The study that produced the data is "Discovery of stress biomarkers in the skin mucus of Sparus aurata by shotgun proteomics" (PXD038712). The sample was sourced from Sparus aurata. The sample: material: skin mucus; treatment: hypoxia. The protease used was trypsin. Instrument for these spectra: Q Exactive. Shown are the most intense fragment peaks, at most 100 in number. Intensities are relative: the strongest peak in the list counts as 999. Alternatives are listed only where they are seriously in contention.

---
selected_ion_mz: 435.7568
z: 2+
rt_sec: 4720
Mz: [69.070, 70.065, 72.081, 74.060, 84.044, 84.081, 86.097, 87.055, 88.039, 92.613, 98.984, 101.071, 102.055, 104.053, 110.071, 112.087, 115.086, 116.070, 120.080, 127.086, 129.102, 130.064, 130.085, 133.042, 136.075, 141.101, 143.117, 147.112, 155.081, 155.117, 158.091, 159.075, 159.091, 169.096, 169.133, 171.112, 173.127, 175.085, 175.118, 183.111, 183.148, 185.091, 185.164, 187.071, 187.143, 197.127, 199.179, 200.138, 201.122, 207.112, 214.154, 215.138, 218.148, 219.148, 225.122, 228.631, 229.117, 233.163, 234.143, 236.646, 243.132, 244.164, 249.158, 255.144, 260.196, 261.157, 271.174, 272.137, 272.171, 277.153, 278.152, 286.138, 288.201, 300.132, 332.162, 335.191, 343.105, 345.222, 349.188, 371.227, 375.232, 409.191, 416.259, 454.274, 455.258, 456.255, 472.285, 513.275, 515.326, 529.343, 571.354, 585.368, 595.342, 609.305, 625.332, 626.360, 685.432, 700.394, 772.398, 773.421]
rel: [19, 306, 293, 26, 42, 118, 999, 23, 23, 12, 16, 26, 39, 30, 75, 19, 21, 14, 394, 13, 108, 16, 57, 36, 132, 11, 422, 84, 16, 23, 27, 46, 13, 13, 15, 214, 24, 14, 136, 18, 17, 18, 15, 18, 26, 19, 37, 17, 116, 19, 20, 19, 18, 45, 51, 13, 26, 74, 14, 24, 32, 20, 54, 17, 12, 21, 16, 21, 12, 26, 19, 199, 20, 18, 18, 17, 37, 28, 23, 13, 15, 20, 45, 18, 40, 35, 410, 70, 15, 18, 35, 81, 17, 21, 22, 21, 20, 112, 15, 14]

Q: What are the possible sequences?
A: GLDIPSIR
Est. probability: 0.99

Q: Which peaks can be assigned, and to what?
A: 175.118 [y1]; 288.201 [y2]; 375.232 [y3]; 472.285 [y4]; 236.646 [y4²⁺]; 585.368 [y5]; 700.394 [y6]; 171.112 [b2]; 286.138 [b3]; 158.091 [y1-NH3]; 271.174 [y2-NH3]; 454.274 [y4-H2O]; 455.258 [y4-NH3]; 143.117 [a2]; 173.127 [internal SI-CO]; 183.111 [internal SI-H2O]; 185.091 [internal PS]; 201.122 [internal SI]; 229.117 [internal LD]; 70.065 [P immonium]; 86.097 [L/I immonium]; 88.039 [D immonium]; 112.087 [R-NH3 immonium]